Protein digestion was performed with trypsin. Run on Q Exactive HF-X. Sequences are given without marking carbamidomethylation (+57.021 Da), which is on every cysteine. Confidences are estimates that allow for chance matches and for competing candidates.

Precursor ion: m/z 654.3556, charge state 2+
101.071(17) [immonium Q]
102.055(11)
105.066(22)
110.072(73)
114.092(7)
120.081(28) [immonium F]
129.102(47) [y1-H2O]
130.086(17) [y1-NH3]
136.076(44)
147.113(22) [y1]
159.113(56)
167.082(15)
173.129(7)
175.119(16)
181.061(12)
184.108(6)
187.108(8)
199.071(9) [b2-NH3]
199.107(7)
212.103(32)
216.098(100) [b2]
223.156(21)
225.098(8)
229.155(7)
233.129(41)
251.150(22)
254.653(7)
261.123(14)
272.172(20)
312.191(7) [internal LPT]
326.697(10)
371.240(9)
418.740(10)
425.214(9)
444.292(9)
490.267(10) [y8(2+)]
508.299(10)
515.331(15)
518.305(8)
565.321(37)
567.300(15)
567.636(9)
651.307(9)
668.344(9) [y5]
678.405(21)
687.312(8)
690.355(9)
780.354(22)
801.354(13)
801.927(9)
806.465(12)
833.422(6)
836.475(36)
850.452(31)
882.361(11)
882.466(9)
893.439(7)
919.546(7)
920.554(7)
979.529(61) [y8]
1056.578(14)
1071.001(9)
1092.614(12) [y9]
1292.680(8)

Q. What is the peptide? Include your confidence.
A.
1) SQLPTIMDFKK (confident, 99%)

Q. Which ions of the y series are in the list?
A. y1, y5, y8 and y9.

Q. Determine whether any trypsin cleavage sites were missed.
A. 1 skipped, after K10.

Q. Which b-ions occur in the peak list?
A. b2.

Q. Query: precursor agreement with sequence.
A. From the calculated m/z, 654.3550, an error of +0.9 ppm follows.